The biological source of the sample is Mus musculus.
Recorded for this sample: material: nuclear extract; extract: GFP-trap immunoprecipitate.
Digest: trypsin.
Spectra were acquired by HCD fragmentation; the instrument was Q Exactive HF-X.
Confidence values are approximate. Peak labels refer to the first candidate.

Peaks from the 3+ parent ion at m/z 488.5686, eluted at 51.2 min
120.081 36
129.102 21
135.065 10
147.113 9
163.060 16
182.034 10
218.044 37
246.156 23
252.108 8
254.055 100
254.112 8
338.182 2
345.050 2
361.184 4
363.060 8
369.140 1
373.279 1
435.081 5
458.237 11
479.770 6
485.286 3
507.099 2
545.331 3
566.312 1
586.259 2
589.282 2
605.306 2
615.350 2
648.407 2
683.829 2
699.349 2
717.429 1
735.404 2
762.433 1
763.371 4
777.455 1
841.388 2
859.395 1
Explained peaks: {"Imm-F": 120.08, "y2": 246.16, "y4": 458.24, "y7": 763.37, "y3": 361.18, "b8-H2O": 841.39, "y5": 605.31, "b8": 859.40, "b3": 369.14}
Best candidate: [Gln->pyro-Glu]-QQEGFKGTFPDAR (confidence 99%)
Calculated monoisotopic mass: 1462.6841 Da
Mass error: -0.1 ppm
Backbone bonds with an ion: 6 of 12
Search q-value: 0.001
Protein: Non-POU domain-containing octamer-binding protein (Nono, Q99K48)
Residues: 368-380
Protein's organism: Mus musculus
Measured neutral mass: 1462.684 Da